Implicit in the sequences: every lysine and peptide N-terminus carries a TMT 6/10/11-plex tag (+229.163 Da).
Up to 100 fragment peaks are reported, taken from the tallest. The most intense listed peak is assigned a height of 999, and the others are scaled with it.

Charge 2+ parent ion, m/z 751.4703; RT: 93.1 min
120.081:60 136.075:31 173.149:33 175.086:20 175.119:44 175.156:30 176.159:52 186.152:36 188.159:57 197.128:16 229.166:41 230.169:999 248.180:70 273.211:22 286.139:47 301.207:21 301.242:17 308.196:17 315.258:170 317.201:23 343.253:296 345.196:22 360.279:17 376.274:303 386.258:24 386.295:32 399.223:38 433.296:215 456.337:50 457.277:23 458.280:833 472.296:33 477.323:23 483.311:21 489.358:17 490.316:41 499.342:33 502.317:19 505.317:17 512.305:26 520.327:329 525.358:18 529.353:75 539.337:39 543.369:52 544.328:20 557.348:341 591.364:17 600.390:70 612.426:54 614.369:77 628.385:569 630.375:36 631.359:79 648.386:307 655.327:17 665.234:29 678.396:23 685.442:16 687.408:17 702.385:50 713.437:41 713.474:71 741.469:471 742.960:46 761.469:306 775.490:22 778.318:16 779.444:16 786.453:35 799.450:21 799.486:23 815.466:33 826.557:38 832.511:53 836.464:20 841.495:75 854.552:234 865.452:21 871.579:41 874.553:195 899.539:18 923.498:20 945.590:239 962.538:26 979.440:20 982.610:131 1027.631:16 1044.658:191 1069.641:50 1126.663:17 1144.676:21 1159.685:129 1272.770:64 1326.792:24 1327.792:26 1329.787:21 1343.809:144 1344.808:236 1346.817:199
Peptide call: LDVALLQSGK
Match probability: 99%
Modifications: only the fixed ones
Formula: C62[13C]8H122N14[15N]2O19
Share of listed intensity explained: 73%
Bonds covered: 9 of 9
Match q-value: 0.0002
Source protein: Short stop, isoform H (shot, A1Z9J3)
Location: 6547-6556
Neutral mass: 1500.926 Da
Order taken from the database: none
Peak assignments: whole tag = 230.169, internal-DVA = 286.139, a_1 = 315.258, b_1 = 343.253, y_1 = 376.274, internal-DVAL = 399.223, y_2 = 433.296, b_2 = 458.280, y_3-H2O = 502.317, y_3 = 520.327, a_3 = 529.353, b_3-H2O = 539.337, b_3 = 557.348, a_4 = 600.390, b_4 = 628.385, y_4-H2O = 630.375, y_4-NH3 = 631.359, y_4 = 648.386, a_5 = 713.474, b_5 = 741.469, p-NH3 2+ = 742.960, y_5 = 761.469, a_6 = 826.557, b_6 = 854.552, y_6 = 874.553, y_7 = 945.590, b_7 = 982.610, y_8-NH3 = 1027.631, y_8 = 1044.658, b_8 = 1069.641, b_9 = 1126.663, y_9 = 1159.685

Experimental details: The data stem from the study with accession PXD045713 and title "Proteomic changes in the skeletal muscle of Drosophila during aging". Organism(s): Drosophila melanogaster. The sample: run type: fraction series; strain: w1118; material: thorax (skeletal muscle), male; mixed conditions: age 1 week and 8 weeks; fraction: 5. Digest: trypsin. Fragmentation was carried out by HCD, with Orbitrap Fusion as the instrument.